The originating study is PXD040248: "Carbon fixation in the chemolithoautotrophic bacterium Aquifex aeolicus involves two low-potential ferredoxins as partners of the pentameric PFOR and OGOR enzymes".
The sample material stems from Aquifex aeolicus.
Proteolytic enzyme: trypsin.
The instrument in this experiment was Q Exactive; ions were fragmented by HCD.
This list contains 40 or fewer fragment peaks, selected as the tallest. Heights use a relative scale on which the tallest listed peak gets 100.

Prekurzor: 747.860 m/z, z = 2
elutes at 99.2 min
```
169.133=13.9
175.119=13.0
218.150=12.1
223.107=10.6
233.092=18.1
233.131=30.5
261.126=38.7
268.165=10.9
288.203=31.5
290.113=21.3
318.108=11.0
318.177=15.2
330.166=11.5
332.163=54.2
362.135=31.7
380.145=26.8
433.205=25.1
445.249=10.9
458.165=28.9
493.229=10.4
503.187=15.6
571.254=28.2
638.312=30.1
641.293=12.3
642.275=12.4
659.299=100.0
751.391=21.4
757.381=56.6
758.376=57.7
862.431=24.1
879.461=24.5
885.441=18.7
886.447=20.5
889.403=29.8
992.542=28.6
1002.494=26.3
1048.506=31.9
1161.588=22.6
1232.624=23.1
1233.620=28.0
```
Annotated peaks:
  223.107 a2+
  233.092 b2-H2O+
  318.177 y3+
  330.166 internal-SEI
  362.135 b3-H2O+
  380.145 b3+
  433.205 y4+
  493.229 b4+
  641.293 y6-H2O+
  642.275 y6-NH3+
  659.299 y6+
  758.376 y7+
  889.403 y8+
  1002.494 y9+
Peptide call: YSEILMVPEDGNK
Chance of being right: 0.99
PTMs: none; Backbone bonds with an ion: 7 of 12; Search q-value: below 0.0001; From protein: Processing protease (mpp, O67308); Taxon: Aquifex aeolicus; Neutral mass: 1493.705 Da; Order not shown by the fragments: Y1-E3, P8-E9, G11-K13
Further peaks fit a co-eluting peptide: M[+15.9949]IALYQPEAGDLR (2+), giving y1+ 175.119, b2+ 261.126, y2+ 288.203, b3+ 332.163, b4+ 445.249, y7+ 757.381, y8+ 885.441, y9+ 1048.506, y10+ 1161.588, y11+ 1232.624